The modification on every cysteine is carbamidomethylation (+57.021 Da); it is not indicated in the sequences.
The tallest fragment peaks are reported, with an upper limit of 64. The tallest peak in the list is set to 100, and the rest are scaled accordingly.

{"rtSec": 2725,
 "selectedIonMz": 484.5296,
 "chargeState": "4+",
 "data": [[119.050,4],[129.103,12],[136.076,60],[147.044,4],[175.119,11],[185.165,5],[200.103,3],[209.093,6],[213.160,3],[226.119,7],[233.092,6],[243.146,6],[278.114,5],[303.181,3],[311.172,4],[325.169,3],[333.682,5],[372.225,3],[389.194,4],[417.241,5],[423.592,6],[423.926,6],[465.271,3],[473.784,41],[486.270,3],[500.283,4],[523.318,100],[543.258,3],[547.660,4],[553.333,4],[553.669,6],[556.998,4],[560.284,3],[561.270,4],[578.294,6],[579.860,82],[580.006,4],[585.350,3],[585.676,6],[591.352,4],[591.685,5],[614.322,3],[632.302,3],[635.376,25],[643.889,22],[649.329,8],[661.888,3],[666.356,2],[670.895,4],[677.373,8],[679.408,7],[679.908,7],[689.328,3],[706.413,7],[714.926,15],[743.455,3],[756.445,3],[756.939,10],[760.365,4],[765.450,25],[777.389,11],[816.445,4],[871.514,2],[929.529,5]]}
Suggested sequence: YNKTAAQIVLRFNIQR 0.99
Molecular formula: C87H143N27O23; Theoretical neutral mass: 1934.0850 Da; Explained intensity: 83%; Bond coverage: 13 of 15; Protein: Aldo-keto reductase family 1 member D1 (AKR1D1, P51857); Species: Homo sapiens; Stretches of unproven order: F12-I14
Explained peaks:
175.119	y1+
303.181	y2+
677.373	y5+
417.241	y6++
473.784	y7++
523.318	y8++
579.860	y9++
643.889	y10++
679.408	y11++
714.926	y12++
765.450	y13++
553.333	y14+++
591.352	y15+++
278.114	b2+
578.294	b5+
649.329	b6+
325.169	b6++
777.389	b7+
816.445	y6-NH3+
929.529	y7-NH3+
465.271	y7-NH3++
635.376	y10-NH3++
670.895	y11-NH3++
706.413	y12-NH3++
756.445	y13-H2O++
756.939	y13-NH3++
560.284	b5-H2O+
561.270	b5-NH3+
632.302	b6-NH3+
760.365	b7-NH3+
486.270	b9-H2O++
185.165	internal-IV-CO
200.103	internal-AQ
213.160	internal-IV
243.146	internal-NK
372.225	internal-KTAA
136.076	immonium Y
553.669	y14+++ isotope
591.685	y15+++ isotope
679.908	y11++ isotope

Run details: Sample from Homo sapiens. The protease used was trypsin. Fragment ions were generated by HCD.